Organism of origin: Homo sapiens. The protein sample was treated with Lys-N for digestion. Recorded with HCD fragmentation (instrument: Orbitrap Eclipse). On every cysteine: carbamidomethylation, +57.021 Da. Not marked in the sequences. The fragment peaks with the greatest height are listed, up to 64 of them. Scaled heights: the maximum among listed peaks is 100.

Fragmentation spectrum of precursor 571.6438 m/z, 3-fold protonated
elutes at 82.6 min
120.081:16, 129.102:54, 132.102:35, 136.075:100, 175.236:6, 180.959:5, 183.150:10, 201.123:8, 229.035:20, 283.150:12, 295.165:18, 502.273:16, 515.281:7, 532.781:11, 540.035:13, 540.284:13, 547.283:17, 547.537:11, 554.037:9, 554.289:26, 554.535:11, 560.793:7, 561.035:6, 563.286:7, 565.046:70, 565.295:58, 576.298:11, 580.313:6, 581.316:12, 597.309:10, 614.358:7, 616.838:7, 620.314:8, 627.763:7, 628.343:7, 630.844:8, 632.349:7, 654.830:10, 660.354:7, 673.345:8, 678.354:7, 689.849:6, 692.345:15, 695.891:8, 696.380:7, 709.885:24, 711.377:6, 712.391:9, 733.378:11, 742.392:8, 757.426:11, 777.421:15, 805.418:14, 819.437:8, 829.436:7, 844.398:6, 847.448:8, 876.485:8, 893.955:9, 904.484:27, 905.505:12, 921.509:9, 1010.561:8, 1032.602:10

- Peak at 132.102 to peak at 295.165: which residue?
  Gap of 163.063 observed, consistent with residue mass 163.063 for tyrosine (Y).

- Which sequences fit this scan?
  KRYDEIVKEVSAYI
Estimated probability: 0.99

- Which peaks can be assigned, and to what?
  y1 = 132.10, y2 = 295.17, b4 = 563.29, b5 = 692.35, b6 = 805.42, b7 = 904.48, b8 = 1032.60, b9^2 = 581.32, b10^2 = 630.84, b12^2 = 709.89, a6 = 777.42, imm(Y) = 136.08

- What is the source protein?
  Elongation factor 1-alpha 2 (EEF1A2, Q05639), residues 165 to 178.

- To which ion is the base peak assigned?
  m/z 136.075 is imm(Y): the immonium ion of tyrosine.

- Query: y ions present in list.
  y1 and y2.